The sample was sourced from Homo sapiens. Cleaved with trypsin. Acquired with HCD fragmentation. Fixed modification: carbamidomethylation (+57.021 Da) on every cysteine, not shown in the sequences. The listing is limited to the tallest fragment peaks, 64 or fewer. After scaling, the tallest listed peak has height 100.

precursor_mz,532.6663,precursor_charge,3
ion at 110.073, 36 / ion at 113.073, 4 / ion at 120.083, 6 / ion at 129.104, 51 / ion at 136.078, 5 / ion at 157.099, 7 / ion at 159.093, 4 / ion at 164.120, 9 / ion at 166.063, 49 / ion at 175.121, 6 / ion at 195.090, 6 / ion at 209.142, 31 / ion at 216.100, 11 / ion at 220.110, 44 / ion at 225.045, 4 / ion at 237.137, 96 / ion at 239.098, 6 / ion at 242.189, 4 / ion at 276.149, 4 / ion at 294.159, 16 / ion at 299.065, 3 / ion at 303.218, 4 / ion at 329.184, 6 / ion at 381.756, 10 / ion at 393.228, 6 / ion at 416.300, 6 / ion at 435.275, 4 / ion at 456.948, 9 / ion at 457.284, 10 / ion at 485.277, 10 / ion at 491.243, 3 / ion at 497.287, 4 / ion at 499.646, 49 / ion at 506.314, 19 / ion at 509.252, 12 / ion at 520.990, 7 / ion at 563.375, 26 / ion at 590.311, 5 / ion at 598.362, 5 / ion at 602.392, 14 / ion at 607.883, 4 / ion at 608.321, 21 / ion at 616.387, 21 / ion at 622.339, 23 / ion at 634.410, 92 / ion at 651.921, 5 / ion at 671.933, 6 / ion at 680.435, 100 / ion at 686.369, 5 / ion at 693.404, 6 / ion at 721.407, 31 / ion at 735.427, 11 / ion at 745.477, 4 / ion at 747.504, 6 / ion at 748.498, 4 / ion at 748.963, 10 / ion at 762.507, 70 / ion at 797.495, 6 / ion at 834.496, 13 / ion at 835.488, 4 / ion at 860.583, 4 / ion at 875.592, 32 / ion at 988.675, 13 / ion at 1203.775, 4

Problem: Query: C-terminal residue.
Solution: Lysine, K.

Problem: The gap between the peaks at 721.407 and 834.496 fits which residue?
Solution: The observed gap, 113.089, agrees with the residue mass of leucine or isoleucine (L/I), 113.084.

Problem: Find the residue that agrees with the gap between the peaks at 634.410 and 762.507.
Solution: The peaks are 128.097 apart, matching lysine (K) with residue mass 128.095.

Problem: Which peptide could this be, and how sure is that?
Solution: VHGVSQLIKAFLRK (99%)

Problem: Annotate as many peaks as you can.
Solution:
* 680.44 = y12(2+)
* 237.14 = b2
* 634.41 = y5
* 762.51 = y6
* 129.10 = y1-H2O
* 499.65 = y13(3+)
* 110.07 = imm. H
* 875.59 = y7
* 721.41 = b7
* 209.14 = a2
* 563.38 = y4
* 608.32 = b6
* 294.16 = b3
* 602.39 = y10(2+)
* 988.68 = y8
* 834.50 = b8
* 216.10 = int. SQ
* 381.76 = y6(2+)
* 748.96 = y13(2+)
* 157.10 = int. GV
* 195.09 = int. HG
* 329.18 = int. SQL
* 416.30 = y3
* 393.23 = b4
* 120.08 = imm. F
* 651.92 = y11(2+)
* 590.31 = b6-H2O
* 1203.78 = y10
* 303.22 = y2
* 242.19 = int. IK
* 745.48 = y6-NH3
* 276.15 = b3-H2O